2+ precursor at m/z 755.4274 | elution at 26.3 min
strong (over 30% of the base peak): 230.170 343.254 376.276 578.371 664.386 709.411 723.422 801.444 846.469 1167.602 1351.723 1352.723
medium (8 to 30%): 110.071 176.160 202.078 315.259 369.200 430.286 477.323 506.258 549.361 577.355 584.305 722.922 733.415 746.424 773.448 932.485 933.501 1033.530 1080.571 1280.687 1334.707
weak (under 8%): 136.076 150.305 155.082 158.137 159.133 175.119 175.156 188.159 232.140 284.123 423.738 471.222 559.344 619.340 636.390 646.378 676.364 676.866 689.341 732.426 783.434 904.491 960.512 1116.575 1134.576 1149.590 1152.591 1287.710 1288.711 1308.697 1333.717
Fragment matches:
230.170	intact tag
1167.602	y8
578.371	y3
709.411	y4
343.254	b1
664.386	b4
376.276	y1
801.444	b5
846.469	y5
315.259	a1
933.501	y6
430.286	b2
577.355	b3
932.485	b6
477.323	y2
746.424	parent-18^2+
110.071	immonium H
773.448	a5
1080.571	y7
1033.530	b7
584.305	y8^2+
549.361	a3
1134.576	b8
636.390	a4
783.434	b5-18
904.491	a6
559.344	b3-18
1116.575	b8-18
1149.590	y8-18
423.738	y5^2+
646.378	b4-18
Interpretation: (tmt)-ISFSHMTTK(tmt) - 99%
Theoretical neutral mass: 1508.8427 Da; Precursor error: -1.6 ppm; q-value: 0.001; Precursor neutral mass: 1508.840 Da; Stretches of unproven order: none

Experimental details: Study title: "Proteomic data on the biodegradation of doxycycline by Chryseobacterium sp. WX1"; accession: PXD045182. Organism of origin: Chryseobacterium sp. P567. The sample: strain: WX1; material: cells; time: 24 h; medium: doxycycline degradation medium. The digest was prepared with trypsin. Setup: Orbitrap Exploris 480, HCD.